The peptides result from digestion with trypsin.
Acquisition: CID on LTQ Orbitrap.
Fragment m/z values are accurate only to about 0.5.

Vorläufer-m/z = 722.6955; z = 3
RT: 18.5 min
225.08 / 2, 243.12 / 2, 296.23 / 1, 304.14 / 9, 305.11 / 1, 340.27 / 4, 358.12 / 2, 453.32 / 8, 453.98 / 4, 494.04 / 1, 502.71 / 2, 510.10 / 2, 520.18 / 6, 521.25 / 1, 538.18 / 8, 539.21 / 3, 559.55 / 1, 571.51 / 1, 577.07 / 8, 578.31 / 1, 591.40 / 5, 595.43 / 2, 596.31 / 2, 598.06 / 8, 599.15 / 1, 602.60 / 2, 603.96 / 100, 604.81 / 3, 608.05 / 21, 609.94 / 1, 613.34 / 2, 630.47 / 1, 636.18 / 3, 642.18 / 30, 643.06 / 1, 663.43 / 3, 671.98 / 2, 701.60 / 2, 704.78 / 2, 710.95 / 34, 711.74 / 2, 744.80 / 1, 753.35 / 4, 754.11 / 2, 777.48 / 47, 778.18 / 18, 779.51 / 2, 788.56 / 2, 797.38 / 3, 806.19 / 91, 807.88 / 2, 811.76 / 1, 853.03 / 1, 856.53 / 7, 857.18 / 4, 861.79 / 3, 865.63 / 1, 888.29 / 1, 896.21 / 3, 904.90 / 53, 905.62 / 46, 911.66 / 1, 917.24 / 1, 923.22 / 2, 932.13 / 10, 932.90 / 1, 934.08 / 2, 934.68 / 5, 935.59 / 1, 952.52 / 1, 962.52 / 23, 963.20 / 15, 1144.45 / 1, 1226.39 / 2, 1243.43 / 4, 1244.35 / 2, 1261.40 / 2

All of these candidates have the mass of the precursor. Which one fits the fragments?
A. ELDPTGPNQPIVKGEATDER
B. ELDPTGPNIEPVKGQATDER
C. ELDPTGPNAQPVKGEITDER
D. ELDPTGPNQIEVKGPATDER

A

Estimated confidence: confident
Fragment assignments: b2 243.12 | y2 304.14 | b3-H2O 340.27 | y8 2+ 453.32 | y4 520.18 | y4 13C 521.25 | y5 591.40 | b6-H2O 595.43 | y17 3+ 603.96 | y11 2+ 608.05 | b6 613.34 | y18 3+ 642.18 | y12 2+ 671.98 | y7 777.48 | b15-H2O 2+ 779.51 | y15 2+ 806.19 | y16 2+ 856.53 | y17-H2O 2+ 896.21 | y17 2+ 904.90 | y8 905.62 | b18-H2O 2+ 923.22 | b18 2+ 932.13 | b9-H2O 934.68 | b9-H2O 13C 935.59 | y18 2+ 962.52